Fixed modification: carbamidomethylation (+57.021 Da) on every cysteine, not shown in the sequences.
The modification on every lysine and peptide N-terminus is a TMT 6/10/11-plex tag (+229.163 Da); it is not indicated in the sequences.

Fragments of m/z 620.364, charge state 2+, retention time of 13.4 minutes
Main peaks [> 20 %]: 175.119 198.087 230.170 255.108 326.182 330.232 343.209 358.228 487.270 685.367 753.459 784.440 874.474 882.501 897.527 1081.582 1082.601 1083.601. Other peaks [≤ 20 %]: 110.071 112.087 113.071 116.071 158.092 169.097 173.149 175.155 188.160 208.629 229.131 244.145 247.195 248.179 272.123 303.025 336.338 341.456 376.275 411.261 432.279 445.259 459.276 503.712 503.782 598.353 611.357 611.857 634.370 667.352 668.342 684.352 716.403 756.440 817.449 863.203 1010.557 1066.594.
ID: QEPTVLPAR
Reliability: confident
Calculated monoisotopic mass: 1238.7186 Da
Backbone bonds with an ion: 6 of 8
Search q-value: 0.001
Source protein: DNA gyrase subunit A (gyrA, A0A3T1CIX4)
Measured neutral mass: 1238.713 Da
Residues whose order the peaks leave open: P3-T4, P7-A8
Peak identities: {"Imm-R-NH3": 112.087, "y1-NH3": 158.092, "int. PA": 169.097, "y1": 175.119, "y2-NH3": 229.131, "intact tag": 230.170, "y3-NH3": 326.182, "a1": 330.232, "y3": 343.209, "b1": 358.228, "int. PTVL": 411.261, "a2": 459.276, "b2": 487.270, "p-H2O++": 611.357, "p-NH3++": 611.857, "b4-NH3": 668.342, "b4": 685.367, "y7": 753.459, "a5": 756.440, "b5": 784.440, "y8": 882.501, "b6": 897.527}

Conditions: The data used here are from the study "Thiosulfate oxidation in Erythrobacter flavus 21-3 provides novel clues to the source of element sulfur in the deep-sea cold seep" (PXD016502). organism=Qipengyuania flava. Conditions of this sample: strain: 21-3; genome: CP032228; material: cells; genotype: wild type; medium: 2216E marine broth in artificial seawater. Proteins were subjected to digestion with trypsin. Instrument: Q Exactive Plus, HCD.